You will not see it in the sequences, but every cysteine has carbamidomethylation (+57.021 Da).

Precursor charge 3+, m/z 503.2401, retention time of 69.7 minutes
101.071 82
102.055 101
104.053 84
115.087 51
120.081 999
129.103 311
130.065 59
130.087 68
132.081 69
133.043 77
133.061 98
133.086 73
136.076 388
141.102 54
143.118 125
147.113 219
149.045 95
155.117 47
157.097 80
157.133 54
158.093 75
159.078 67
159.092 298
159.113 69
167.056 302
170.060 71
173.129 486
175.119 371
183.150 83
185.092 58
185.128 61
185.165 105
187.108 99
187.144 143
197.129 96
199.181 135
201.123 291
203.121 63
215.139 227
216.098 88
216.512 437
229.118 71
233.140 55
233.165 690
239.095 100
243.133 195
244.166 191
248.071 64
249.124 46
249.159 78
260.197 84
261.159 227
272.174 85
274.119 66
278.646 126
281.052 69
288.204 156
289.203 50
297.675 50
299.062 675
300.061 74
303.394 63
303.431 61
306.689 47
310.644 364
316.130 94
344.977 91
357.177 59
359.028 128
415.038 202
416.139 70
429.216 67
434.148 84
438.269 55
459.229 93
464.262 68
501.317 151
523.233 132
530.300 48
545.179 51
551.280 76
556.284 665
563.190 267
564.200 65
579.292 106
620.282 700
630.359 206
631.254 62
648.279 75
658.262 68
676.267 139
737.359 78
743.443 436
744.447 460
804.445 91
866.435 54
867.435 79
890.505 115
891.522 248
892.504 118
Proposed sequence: CSWEILVPSM[Oxidation]NR 99%
Precursor error: +1.7 ppm
Share of listed intensity explained: 25%
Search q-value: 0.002
Source protein: Scavenger receptor cysteine-rich domain-containing protein DMBT1 (Dmbt1, Q60997)
Protein positions: 1407-1418
Order not fixed by the main ion series: C1-S2, L6-V7, S9-N11
Peaks accounted for: 102.055 imm. E, 104.053 imm. M, 133.043 a1+, 158.093 y1-NH3+, 159.092 imm. W, 175.119 y1+, 248.071 b2+, 278.646 y5-CH4SO++, 310.644 y5++, 416.139 b3-H2O+, 434.148 b3+, 459.229 y4-CH4SO+, 464.262 y8-H2O++, 523.233 y4+, 545.179 b4-H2O+, 556.284 y5-CH4SO+, 563.190 b4+, 620.282 y5+, 648.279 a5+, 658.262 b5-H2O+, 676.267 b5+

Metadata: Organisms in this study: Homo sapiens and Mus musculus. Digestion of the proteins employed trypsin. Ions fragmented via HCD.